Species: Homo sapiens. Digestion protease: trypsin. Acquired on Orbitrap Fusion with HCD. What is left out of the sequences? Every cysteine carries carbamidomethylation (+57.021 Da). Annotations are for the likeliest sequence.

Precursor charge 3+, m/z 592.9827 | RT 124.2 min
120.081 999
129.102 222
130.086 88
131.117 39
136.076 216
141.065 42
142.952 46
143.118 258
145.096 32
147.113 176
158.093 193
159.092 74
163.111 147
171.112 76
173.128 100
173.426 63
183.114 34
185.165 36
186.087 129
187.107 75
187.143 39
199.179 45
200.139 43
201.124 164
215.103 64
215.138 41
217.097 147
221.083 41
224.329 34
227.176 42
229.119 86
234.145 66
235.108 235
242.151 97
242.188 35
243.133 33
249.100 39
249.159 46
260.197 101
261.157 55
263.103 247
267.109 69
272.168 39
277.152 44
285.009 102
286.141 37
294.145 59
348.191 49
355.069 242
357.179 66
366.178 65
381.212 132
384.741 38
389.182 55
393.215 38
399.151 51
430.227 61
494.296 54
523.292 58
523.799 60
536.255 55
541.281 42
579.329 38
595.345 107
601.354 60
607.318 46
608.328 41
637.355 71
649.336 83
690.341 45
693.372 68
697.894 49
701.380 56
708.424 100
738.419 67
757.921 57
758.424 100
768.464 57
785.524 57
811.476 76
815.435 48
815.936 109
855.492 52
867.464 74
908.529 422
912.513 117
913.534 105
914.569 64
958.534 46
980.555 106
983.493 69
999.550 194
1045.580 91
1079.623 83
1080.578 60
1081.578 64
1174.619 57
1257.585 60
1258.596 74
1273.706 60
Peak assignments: 120.081 = immonium F | 129.102 = y1-H2O | 130.086 = y1-NH3 | 136.076 = immonium Y | 147.113 = y1 | 187.143 = y3(2+) | 235.108 = a2 | 242.188 = y2-H2O | 260.197 = y2 | 263.103 = b2 | 348.191 = a3 | 357.179 = int(DLQ) | 366.178 = int(VEH) | 389.182 = int(PYQ) | 523.292 = y8(2+) | 637.355 = y10(2+) | 649.336 = int(PYQFL) | 701.380 = y11(2+) | 757.921 = y12(2+) | 758.424 = y12(2+) iso1 | 811.476 = y6 | 815.435 = y13(2+) | 908.529 = y7 | 1045.580 = y8 | 1174.619 = y9 | 1257.585 = b10 | 1258.596 = b10 iso1 | 1273.706 = y10
Call: FDLQVEHPYQFLLK - secure, 99%
Mods: none
Molecular formula: C86H125N19O22
Monoisotopic mass: 1775.9247 Da
Precursor mass error: +0.9 ppm
Intensity explained: 42%
Protein match: Cyclin-K (CCNK, O75909)
Precursor neutral mass: 1775.926 Da
Order not fixed by the main ion series: Y9-Q10
Another precursor seems to contribute: GLDVDSLVIEHIQVNK/3 at m/z 593.66, with 171.112 = b2 | 261.157 = y2 | 286.141 = b3 | 867.464 = y7 | 980.555 = y8 | 1079.623 = y9